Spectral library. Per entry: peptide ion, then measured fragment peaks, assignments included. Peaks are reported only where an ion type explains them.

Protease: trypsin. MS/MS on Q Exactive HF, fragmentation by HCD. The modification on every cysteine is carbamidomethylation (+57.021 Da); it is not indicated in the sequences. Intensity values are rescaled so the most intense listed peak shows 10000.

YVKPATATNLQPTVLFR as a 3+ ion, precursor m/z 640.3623
m=120.081 h=1152 (imm(F))
m=136.075 h=1975 (imm(Y))
m=158.092 h=241 (y1-NH3)
m=169.097 h=237 (internal-PA)
m=171.113 h=515 (internal-PT-CO)
m=173.092 h=271 (internal-AT)
m=173.127 h=336 (internal-TV-CO)
m=175.119 h=1162 (y1)
m=183.113 h=258 (internal-TV-H2O)
m=199.108 h=258 (internal-PT)
m=200.139 h=1006 (internal-NL-CO)
m=201.123 h=266 (internal-TV)
m=216.098 h=1355 (internal-TN)
m=228.134 h=467 (internal-NL)
m=235.144 h=1252 (a2)
m=242.149 h=430 (internal-LQ)
m=263.139 h=593 (b2)
m=280.165 h=317 (b5++)
m=298.176 h=374 (internal-PTV)
m=322.186 h=237 (y2)
m=366.723 h=855 (y6++)
m=407.727 h=398 (b8-H2O++)
m=421.744 h=323 (y7-H2O++)
m=435.272 h=483 (y3)
m=464.748 h=301 (b9-H2O++)
m=534.340 h=654 (y4)
m=556.273 h=555 (internal-PATATN)
m=635.391 h=987 (y5)
m=643.346 h=248 (b6-NH3)
m=660.372 h=292 (b6)
m=684.370 h=380 (b13-H2O++)
m=713.393 h=265 (b7-H2O)
m=731.411 h=503 (b7)
m=732.438 h=10000 (y6)
m=814.445 h=526 (b8-H2O)
m=843.469 h=699 (y7-NH3)
m=860.496 h=1577 (y7)
m=946.498 h=1533 (b9)
m=973.576 h=356 (y8)
m=1059.590 h=331 (b10)
Posterior probability: 0.99

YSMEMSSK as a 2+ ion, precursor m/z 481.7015
m=129.102 h=2578 (y1-H2O)
m=130.086 h=839 (y1-NH3)
m=136.076 h=10000 (imm(Y))
m=147.113 h=1327 (y1)
m=191.085 h=267 (internal-SM-CO)
m=216.135 h=142 (y2-H2O)
m=219.080 h=298 (internal-SM)
m=223.108 h=1670 (a2)
m=233.094 h=385 (b2-H2O)
m=234.145 h=674 (y2)
m=251.103 h=559 (b2)
m=261.090 h=497 (internal-ME)
m=303.167 h=109 (y3-H2O)
m=321.177 h=991 (y3)
m=330.112 h=151 (internal-SME-H2O)
m=348.121 h=518 (internal-SME)
m=434.205 h=110 (y4-H2O)
m=452.218 h=928 (y4)
m=479.163 h=130 (internal-SMEM)
m=563.249 h=368 (y5-H2O)
m=581.261 h=977 (y5)
m=694.295 h=117 (y6-H2O)
m=712.299 h=1730 (y6)
m=781.326 h=386 (y7-H2O)
m=799.332 h=2654 (y7)
Posterior probability: 0.99

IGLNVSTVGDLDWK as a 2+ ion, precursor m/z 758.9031
m=129.102 h=10000 (y1-H2O)
m=130.086 h=2938 (y1-NH3)
m=143.118 h=3665 (a2)
m=147.113 h=5997 (y1)
m=159.092 h=4649 (imm(W))
m=171.113 h=4440 (b2)
m=333.193 h=3520 (y2)
m=398.242 h=1378 (b4)
m=448.216 h=1554 (y3)
m=561.308 h=2017 (y4)
m=733.351 h=4345 (y6)
m=832.427 h=2391 (y7)
m=933.470 h=2925 (y8)
m=1020.499 h=8566 (y9)
m=1119.558 h=2152 (y10)
m=1233.611 h=2128 (y11)
Posterior probability: 0.99